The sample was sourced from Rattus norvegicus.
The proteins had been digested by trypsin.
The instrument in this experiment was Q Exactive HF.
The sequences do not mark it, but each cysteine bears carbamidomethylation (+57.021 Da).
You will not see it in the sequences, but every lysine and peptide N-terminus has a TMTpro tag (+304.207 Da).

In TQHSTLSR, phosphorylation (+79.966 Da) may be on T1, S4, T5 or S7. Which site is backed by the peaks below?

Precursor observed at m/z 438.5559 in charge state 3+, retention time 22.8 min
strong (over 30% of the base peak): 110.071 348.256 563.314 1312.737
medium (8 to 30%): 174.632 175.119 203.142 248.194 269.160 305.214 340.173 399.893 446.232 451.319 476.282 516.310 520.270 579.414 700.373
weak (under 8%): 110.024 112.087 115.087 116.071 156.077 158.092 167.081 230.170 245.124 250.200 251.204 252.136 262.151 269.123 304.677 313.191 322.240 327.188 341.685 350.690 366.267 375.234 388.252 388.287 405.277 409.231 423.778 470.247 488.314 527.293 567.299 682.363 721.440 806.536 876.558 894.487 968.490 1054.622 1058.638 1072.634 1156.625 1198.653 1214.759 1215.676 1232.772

On the basis of y6++ at 350.690, y5 at 563.314 and y6 at 700.373, the site that fits is T1, not S4. A fit to y4 at 476.282, y5 at 563.314 and y6 at 700.373 is obtained with T1 and not with T5. There is a fit between y4 at 476.282, y5 at 563.314 and y6 at 700.373 and T1, and none between y4 at 476.282, y5 at 563.314 and y6 at 700.373 and S7. The site is T1, and the peptide is written T(ph)QHSTLSR.

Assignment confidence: near certain, 99%
Peaks accounted for: imm. H 110.071 | imm. R-NH3 112.087 | y1-NH3 158.092 | y1 175.119 | y2-NH3 245.124 | y2 262.151 | tag ion 305.214 | b3-H3PO4++ 327.188 | y6-H2O++ 341.685 | y6++ 350.690 | y3 375.234 | y4 476.282 | b2-H3PO4 516.310 | y5 563.314 | y6-H2O 682.363 | y6 700.373